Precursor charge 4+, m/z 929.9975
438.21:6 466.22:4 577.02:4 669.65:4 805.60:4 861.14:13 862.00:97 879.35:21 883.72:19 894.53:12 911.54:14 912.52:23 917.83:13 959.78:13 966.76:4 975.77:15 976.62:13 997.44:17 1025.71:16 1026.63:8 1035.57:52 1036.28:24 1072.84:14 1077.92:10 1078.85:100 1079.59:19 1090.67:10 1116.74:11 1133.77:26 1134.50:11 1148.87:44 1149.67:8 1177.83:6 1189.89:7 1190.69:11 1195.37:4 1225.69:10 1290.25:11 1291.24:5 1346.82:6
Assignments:
b5-H2O 466.22
y9++ 577.02
y13++ 805.60
b9-H2O 894.53
b9 912.52
y25+++ 959.78
y17++ or b10 1025.71
y27+++ 1035.57
y28+++ 1078.85
y19++ 1133.77
y30+++ 1148.87
y31+++ 1177.83
y21++ 1225.69
y22++ 1290.25
y23++ 1346.82
Interpretation: EGSPLEDLALLEALSEVVQNTENLK[Label:2H(4)]DEVYHILK[Label:2H(4)] - almost certain, 99%
Modified residues: a SILAC label on K25 and a SILAC label on K33 | Elemental formula: C164H258[2H]8N40O57 | Monoisotopic mass: 3715.9648 Da | Share of listed intensity explained: 47% | Bonds covered: 12 of 32 | Protein match: Elongator complex protein 1 (ELP1, O95163) | Order taken from the database: E1-G2, P4-L5, D7-L8, A13-L14, S15-N20, T21-L24, K25-K33

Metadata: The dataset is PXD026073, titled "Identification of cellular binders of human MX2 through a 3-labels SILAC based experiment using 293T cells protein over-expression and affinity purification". Sample organism: Homo sapiens. Conditions of this sample: strain: 293T; material: cell lysate; extract: streptavidin affinity purification. The proteins had been digested by trypsin. The mass spectrometer used for acquisition was LTQ Orbitrap Velos. Fragments were measured at unit resolution, so match them within 0.5 m/z.